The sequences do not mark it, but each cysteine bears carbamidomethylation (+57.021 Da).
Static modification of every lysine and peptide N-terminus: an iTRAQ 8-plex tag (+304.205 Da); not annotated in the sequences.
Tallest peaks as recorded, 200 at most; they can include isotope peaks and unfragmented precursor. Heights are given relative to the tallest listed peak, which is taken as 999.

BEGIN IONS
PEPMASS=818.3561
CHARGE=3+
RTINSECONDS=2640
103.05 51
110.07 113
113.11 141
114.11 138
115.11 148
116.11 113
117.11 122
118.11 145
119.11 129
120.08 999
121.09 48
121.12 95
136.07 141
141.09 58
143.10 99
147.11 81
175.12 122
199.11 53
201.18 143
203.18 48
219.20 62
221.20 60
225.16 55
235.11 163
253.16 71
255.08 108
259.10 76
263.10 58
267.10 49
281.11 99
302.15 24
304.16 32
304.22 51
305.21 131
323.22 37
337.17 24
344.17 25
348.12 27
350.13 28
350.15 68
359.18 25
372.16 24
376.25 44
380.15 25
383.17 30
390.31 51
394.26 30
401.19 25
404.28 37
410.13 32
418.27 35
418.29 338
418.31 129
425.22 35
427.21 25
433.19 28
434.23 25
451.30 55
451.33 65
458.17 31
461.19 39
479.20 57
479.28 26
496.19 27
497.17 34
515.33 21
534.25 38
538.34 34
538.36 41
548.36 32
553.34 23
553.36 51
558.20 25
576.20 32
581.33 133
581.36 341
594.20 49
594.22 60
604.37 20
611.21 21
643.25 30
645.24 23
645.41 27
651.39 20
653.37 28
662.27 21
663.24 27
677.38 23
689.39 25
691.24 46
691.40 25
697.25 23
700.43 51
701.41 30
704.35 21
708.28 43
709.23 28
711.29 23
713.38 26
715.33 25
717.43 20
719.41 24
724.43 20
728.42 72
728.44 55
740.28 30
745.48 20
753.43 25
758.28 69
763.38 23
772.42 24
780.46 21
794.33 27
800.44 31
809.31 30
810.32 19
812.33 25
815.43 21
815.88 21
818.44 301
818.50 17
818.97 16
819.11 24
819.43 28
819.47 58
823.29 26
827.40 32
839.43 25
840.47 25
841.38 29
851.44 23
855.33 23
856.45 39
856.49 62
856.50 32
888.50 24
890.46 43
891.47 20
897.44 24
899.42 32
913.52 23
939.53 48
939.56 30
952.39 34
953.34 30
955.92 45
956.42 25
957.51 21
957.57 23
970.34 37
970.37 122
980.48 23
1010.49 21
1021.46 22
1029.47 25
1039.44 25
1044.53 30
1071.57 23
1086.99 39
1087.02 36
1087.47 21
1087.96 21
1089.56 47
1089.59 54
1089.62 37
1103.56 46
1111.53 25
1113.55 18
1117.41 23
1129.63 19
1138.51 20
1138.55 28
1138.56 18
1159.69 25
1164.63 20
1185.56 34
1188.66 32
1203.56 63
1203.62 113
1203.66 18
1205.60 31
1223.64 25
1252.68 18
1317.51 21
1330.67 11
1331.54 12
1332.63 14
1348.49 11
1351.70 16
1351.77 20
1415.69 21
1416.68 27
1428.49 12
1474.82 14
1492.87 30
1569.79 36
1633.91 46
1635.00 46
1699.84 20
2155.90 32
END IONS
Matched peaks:
- y2, 281.11
- b1, 418.29
- b2, 581.36
- b3, 728.42
- b4, 856.49
- b5, 957.51
- b7, 1203.62
- b9, 1415.69
- b11++, 841.38
- b13++, 955.92
- b14++, 1029.47
- b15++, 1086.99
- y2-H2O, 263.10
- b5-H2O, 939.53
- b7-H2O, 1185.56
- b15-NH3, 2155.90
- a1, 390.31
- a2, 553.36
- a3, 700.43
- parent-H2O+++, 812.33
- immonium H, 110.07
- immonium Y, 136.07
- cleaved tag, 305.21
- reporter ion, 113.11
- reporter ion, 114.11
- reporter ion, 115.11
- reporter ion, 116.11
- reporter ion, 117.11
- reporter ion, 118.11
- reporter ion, 119.11
- reporter ion, 121.12
- b13++ 13C, 956.42
Call: LYFQTMDPDHEDNFDFD
Posterior probability: 0.99
Next best: n/a
PTMs: only the fixed ones
Precursor mass error: -0.3 ppm
Share of listed intensity explained: 29%
Organism: Arachis hypogaea
Measured neutral mass: 2452.046 Da
Specificity: one end was not made by the enzyme

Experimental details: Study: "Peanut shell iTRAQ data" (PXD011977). The sample was taken from Arachis hypogaea. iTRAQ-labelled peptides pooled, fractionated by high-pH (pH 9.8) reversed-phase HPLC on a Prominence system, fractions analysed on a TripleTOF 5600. The sample: run type: fraction series; material: shell; extract: high-pH reversed-phase peptide fraction; itraq channels: mixed treatment conditions. Proteolysis was carried out with trypsin. Spectra from TripleTOF 5600.